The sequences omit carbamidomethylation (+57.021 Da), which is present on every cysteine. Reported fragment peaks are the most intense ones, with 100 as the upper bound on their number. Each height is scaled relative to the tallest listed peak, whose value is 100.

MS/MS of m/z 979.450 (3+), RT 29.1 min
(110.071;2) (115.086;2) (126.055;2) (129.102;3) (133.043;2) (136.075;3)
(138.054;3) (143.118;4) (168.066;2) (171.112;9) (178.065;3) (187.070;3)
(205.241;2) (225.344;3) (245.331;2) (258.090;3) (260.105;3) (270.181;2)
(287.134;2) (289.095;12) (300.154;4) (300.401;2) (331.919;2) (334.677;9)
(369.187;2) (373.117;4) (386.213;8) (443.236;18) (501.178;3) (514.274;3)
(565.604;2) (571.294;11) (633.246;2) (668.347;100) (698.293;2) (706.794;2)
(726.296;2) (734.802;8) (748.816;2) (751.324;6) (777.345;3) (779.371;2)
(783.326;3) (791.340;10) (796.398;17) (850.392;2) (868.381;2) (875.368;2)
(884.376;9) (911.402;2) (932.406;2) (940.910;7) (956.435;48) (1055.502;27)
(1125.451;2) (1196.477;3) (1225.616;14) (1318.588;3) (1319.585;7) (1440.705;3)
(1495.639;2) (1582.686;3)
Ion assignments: 386.213 -> y4 | 443.236 -> y5 | 514.274 -> y6 | 571.294 -> y7 | 668.347 -> y8 | 334.677 -> y8 2+ | 796.398 -> y9 | 956.435 -> y10 | 1055.502 -> y11 | 1225.616 -> y13 | 1440.705 -> y15 | 1318.588 -> y25 2+ | 171.112 -> b2 | 300.154 -> b3 | 1495.639 -> b13 | 1582.686 -> b14 | 884.376 -> b16 2+ | 940.910 -> b17 2+ | 369.187 -> y4-NH3 | 779.371 -> y9-NH3 | 783.326 -> b14-NH3 2+ | 875.368 -> b16-H2O 2+ | 932.406 -> b17-NH3 2+ | 143.118 -> a2 | 187.070 -> int(GE) | 258.090 -> int(PC) | 260.105 -> int(VC) | 270.181 -> int(GLV) | 287.134 -> int(ASQ) | 289.095 -> int(CQ) | 373.117 -> int(PCD) | 501.178 -> int(PCDQ) | 110.071 -> Imm-H | 133.043 -> Imm-C(cam)
Putative peptide: LGEPCDQLHVCDASQGLVCQPGAGPGGR isolated at M+1
Certainty: high, 90%
Mods: only the fixed ones
Calculated mass: 2934.3171 Da
Intensity explained: 80%
Bonds covered: 14 of 27
Source protein: CCN family member 5 (CCN5, O76076)
Position in protein: 60-87
Organism: Homo sapiens
Precursor neutral mass: 2935.328 Da (M+1 peak)
Residues the ladder does not order: L1-G2, P4-A13, P25-R28

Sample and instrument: Source organism: Homo sapiens. The sample: material: urine; clinical group: healthy; extract: protein fraction (ultrafiltration retentate, digested); fraction: fraction 6; method: LC-MS/MS, Q Exactive. The spectra were recorded with HCD fragmentation.